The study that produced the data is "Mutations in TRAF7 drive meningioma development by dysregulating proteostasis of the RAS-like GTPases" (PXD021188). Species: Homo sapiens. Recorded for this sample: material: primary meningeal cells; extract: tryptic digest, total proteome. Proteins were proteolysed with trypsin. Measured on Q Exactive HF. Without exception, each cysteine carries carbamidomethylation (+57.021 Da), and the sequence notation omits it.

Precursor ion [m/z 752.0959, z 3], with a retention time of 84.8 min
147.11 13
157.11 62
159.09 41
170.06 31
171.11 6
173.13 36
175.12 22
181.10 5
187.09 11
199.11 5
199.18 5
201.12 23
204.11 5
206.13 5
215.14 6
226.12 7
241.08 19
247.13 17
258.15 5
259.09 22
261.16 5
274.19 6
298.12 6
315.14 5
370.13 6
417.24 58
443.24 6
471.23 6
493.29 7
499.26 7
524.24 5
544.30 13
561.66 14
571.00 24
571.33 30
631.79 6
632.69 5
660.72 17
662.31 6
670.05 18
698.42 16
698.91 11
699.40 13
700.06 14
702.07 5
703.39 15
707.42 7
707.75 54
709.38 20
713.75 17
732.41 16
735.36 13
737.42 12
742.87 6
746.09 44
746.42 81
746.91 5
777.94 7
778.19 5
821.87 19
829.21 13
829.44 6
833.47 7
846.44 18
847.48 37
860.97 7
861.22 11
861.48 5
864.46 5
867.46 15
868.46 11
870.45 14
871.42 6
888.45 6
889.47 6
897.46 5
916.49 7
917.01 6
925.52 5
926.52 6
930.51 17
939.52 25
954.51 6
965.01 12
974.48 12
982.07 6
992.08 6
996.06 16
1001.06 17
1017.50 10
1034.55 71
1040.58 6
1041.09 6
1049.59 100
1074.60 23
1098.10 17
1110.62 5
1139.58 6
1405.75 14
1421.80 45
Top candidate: RPPAAPSRPTIIRPAEPSLLD (firm)
Matched intensity: 35%
Bonds covered: 10 of 20
Source protein: Dynamin-2 (DNM2, P50570)
Protein positions: 850-870
Species: Homo sapiens
Residues the ladder does not order: P3-A4, P6-R8, P9-I11, P14-E16, P17-L19, L20-D21
Assigned peaks: 247.13 y2 | 417.24 b8²⁺ | 493.29 b5 | 499.26 y9²⁺ | 544.30 y5 | 698.42 b13-H2O²⁺ | 698.91 b13-NH3²⁺ | 699.40 b13-NH3²⁺ M+1 | 700.06 y20³⁺ | 707.42 b13²⁺ | 746.09 p-H2O³⁺ | 746.42 p-NH3³⁺ | 833.47 b8 | 847.48 b16-NH3²⁺ | 917.01 y17²⁺ | 939.52 b18-NH3²⁺ | 996.06 b19-NH3²⁺ | 1001.06 y19²⁺ | 1040.58 y20-H2O²⁺ | 1049.59 y20²⁺ | 1110.62 y10 | 1421.80 y13